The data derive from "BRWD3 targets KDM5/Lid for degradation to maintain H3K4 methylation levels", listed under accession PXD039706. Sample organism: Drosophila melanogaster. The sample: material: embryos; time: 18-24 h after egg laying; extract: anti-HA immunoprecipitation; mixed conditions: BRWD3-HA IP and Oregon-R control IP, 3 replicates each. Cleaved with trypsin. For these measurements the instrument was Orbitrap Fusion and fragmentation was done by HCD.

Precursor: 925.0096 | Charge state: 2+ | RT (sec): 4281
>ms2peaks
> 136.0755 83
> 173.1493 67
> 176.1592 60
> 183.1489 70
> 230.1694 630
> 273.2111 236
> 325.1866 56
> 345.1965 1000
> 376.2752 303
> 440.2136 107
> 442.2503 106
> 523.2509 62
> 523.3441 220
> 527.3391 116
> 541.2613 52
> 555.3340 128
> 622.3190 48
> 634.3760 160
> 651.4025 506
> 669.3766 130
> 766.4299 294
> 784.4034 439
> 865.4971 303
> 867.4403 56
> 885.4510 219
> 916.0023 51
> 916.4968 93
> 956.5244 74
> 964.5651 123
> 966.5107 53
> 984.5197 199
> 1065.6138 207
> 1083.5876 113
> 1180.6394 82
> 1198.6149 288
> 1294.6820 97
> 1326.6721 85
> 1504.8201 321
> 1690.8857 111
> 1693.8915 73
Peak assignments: 376.28 [y_1+]; 523.34 [y_2+]; 651.40 [y_3+]; 766.43 [y_4+]; 865.50 [y_5+]; 964.57 [y_6+]; 1065.61 [y_7+]; 1180.64 [y_8+]; 1294.68 [y_9+]; 1504.82 [y_11+]; 345.20 [b_1+]; 442.25 [b_2+]; 555.33 [b_3+]; 669.38 [b_4+]; 784.40 [b_5+]; 885.45 [b_6+]; 984.52 [b_7+]; 1083.59 [b_8+]; 1198.61 [b_9+]; 1326.67 [b_10+]; 634.38 [y_3-NH3+]; 867.44 [b_6-H2O+]; 966.51 [b_7-H2O+]; 527.34 [a_3+]; 956.52 [a_7+]; 916.00 [prec-H2O++]; 916.50 [prec-NH3++]; 325.19 [internal PLN]; 440.21 [internal PLND]; 541.26 [internal PLNDT]; 230.17 [tag ion]
Peptide call: (tmt)-DPLNDTVVDQFK(tmt), probability 99%
PTMs: a TMT 6/10/11-plex tag on the N-terminus and a TMT 6/10/11-plex tag on K12
Error: +0.6 ppm
Explained intensity: 89%
Bond coverage: 11 of 11
Stretches of unproven order: none